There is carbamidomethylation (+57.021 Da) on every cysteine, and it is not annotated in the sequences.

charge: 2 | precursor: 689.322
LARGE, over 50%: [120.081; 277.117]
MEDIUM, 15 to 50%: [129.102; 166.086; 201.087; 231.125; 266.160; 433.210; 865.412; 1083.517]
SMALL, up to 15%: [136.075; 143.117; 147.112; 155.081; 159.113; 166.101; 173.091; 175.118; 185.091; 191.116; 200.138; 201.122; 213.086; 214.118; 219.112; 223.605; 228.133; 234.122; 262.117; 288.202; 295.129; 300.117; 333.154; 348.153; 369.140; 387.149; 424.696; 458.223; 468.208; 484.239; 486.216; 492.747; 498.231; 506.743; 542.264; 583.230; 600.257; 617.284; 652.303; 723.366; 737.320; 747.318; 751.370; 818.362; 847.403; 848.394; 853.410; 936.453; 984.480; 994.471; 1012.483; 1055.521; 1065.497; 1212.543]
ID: KHPDSSVNFAEF (prob. 99%)
Mods: none
Elemental formula: C62H88N16O20
Calculated mass: 1376.6361 Da
Cleavages seen: 7 of 11
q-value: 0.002
Protein: High mobility group protein B2 (Hmgb2, P30681)
Location: 30-41
Peptide ends: one end was not made by the enzyme
Fragment matches:
| m/z | ion |
|---|---|
| 120.081 | imm F |
| 166.086 | y1 |
| 173.091 | int AE-CO |
| 185.091 | int PD-CO |
| 191.116 | int FA-CO |
| 201.087 | int AE |
| 213.086 | int PD |
| 214.118 | int VN |
| 219.112 | int FA |
| 234.122 | int NF-CO |
| 262.117 | int NF |
| 266.160 | b2 |
| 277.117 | y2-H2O |
| 295.129 | y2 |
| 300.117 | int PDS |
| 333.154 | int NFA |
| 348.153 | y3-H2O |
| 387.149 | int PDSS |
| 424.696 | b8-NH3²⁺ |
| 433.210 | b8²⁺ |
| 486.216 | int PDSSV |
| 498.231 | b9-NH3²⁺ |
| 506.743 | b9²⁺ |
| 542.264 | b10²⁺ |
| 600.257 | int PDSSVN |
| 652.303 | b6 |
| 751.370 | b7 |
| 847.403 | b8-H2O |
| 848.394 | b8-NH3 |
| 865.412 | b8 |
| 984.480 | a9 |
| 994.471 | b9-H2O |
| 1012.483 | b9 |
| 1055.521 | a10 |
| 1065.497 | b10-H2O |
| 1083.517 | b10 |

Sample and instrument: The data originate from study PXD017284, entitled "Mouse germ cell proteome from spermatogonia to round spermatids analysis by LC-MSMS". The origin of the sample is Mus musculus. Sample conditions: material: male germ cells; fraction: fraction 1. Enzyme used for proteolysis: trypsin. Fragment spectra were generated by HCD and measured on Q Exactive HF.